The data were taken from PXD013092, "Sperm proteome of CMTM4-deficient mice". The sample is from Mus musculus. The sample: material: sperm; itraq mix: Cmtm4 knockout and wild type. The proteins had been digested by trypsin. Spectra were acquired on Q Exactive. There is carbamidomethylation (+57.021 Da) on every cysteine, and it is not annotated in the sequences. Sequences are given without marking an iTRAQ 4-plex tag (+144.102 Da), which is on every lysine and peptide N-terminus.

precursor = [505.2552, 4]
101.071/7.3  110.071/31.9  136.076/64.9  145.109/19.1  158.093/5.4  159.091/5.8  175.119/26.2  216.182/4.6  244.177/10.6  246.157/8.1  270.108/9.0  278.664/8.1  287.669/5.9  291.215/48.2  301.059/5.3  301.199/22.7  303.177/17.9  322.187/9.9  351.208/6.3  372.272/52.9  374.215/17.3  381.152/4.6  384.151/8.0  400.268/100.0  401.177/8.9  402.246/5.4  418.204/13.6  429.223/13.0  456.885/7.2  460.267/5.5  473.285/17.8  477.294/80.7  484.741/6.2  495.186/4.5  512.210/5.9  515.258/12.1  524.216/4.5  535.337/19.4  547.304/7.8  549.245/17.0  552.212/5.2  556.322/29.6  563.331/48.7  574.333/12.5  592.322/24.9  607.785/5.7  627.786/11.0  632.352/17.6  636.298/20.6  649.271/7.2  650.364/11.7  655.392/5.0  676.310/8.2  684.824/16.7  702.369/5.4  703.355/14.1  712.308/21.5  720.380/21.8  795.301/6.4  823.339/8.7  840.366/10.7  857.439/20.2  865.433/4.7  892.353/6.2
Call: VGVYSPGDNQHQDWK 99%
Elemental formula: C84[13C]6H132N24[15N]2O27; Precursor error: +1.0 ppm; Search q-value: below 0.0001; Organism: Mus musculus; Measured neutral mass: 2016.992 Da
Assignments: {"Q immonium": 101.071, "H immonium": 110.071, "Y immonium": 136.076, "tag ion": 145.109, "W immonium": 159.091, "a1": 216.182, "b1": 244.177, "int. PGD": 270.108, "y1": 291.215, "b2": 301.199, "a3": 372.272, "int. HQD": 381.152, "int. PGDN": 384.151, "b3": 400.268, "y5^2+": 429.223, "y10^3+": 456.885, "y2-NH3": 460.267, "y2": 477.294, "y6-NH3^2+": 484.741, "int. PGDNQ": 512.210, "a4": 535.337, "b4": 563.331, "y3": 592.322, "y8^2+": 607.785, "y9-NH3^2+": 627.786, "b5-H2O": 632.352, "y9^2+": 636.298, "int. PGDNQH": 649.271, "b5": 650.364, "y10-NH3^2+": 676.310, "y10^2+": 684.824, "y4-H2O": 702.369, "y4-NH3": 703.355, "y4": 720.380, "y5": 857.439}